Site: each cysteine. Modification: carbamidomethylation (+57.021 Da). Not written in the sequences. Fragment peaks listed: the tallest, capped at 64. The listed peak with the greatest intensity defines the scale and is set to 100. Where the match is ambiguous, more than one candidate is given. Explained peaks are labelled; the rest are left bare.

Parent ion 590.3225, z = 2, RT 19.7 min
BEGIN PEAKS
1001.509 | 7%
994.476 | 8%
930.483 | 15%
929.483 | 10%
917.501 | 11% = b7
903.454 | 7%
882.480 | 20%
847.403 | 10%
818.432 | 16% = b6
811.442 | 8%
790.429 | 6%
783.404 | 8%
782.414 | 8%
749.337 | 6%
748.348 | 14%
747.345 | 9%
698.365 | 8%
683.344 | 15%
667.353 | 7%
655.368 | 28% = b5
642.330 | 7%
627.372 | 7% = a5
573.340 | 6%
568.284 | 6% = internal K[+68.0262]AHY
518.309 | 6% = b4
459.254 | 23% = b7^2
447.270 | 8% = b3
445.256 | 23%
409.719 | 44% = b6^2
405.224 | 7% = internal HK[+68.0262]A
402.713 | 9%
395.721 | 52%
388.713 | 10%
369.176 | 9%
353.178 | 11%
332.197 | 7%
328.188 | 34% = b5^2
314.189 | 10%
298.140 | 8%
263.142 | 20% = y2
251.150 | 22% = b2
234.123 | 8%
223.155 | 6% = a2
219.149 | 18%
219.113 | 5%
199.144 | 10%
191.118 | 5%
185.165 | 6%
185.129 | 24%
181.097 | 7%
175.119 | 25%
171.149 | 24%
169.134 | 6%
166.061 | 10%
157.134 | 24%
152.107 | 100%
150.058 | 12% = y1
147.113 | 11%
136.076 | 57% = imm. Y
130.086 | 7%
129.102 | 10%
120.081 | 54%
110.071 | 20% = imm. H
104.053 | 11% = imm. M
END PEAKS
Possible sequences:
#1 LHK[+68.0262]AHYVLM (probable, 90%)
Formula: C56H86N14O12S | Precursor mass error: +2.9 ppm | Explained intensity: 33% | Protein: Small ribosomal subunit protein bS6 (rpsF, P0A4D1) | Protein positions: 54-62 | Species: Escherichia coli | Precursor neutral mass: 1178.630 Da | Residues whose order the peaks leave open: L1-H2

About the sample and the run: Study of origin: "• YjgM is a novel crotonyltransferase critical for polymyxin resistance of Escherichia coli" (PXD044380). Species of origin: Escherichia coli. Recorded for this sample: material: whole-cell protein; genotype: wild type; extract: crotonyl-lysine peptide enrichment. Proteolysis: trypsin. Tandem mass spectra were obtained on Q Exactive by means of HCD fragmentation.